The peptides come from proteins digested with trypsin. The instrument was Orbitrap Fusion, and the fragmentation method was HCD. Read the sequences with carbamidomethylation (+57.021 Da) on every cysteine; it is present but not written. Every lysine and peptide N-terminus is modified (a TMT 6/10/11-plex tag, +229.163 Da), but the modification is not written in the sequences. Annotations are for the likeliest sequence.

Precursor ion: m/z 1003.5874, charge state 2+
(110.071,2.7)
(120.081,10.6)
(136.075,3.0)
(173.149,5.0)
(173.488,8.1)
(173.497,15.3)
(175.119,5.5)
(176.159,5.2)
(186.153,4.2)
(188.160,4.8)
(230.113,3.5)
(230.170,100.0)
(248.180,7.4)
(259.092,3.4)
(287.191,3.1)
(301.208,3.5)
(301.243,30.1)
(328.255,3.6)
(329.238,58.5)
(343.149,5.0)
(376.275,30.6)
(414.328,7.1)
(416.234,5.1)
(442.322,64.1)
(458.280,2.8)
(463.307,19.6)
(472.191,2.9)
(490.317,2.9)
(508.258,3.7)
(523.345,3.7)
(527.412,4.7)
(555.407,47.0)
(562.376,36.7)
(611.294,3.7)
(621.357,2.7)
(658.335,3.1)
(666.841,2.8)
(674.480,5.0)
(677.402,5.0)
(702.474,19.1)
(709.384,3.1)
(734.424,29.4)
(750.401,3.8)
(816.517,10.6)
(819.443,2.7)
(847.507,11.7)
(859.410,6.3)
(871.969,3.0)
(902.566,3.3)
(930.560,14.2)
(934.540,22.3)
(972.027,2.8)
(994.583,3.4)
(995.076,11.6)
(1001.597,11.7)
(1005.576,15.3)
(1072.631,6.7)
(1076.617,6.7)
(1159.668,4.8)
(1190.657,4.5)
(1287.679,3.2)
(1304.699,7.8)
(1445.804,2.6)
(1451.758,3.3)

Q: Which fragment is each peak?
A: 376.275 y1+ +K, 463.307 y2+ +S, 562.376 y3+ +V, 677.402 y4+ +D, 734.424 y5+ +G, 847.507 y6+ +L, 934.540 y7+ +S, 1005.576 y8+ +A, 1076.617 y9+ +A, 1190.657 y10+ +N, 1304.699 y11+ +N, 1451.758 y12+ +F, 329.238 b1+ +V, 442.322 b2+ +L, 555.407 b3+ +L, 702.474 b4+ +F, 816.517 b5+ +N, 930.560 b6+ +N, 1001.597 b7+ +A, 1072.631 b8+ +A, 1159.668 b9+ +S, 1287.679 y11-NH3+, 301.243 a1+, 414.328 a2+, 527.412 a3+, 674.480 a4+, 902.566 a6+, 994.583 precursor-H2O++, 995.076 precursor-NH3++, 230.113 internal AAS, 120.081 Imm-F, 230.170 whole tag

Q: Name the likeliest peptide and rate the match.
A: VLLFNNAASLGDVSK [99%]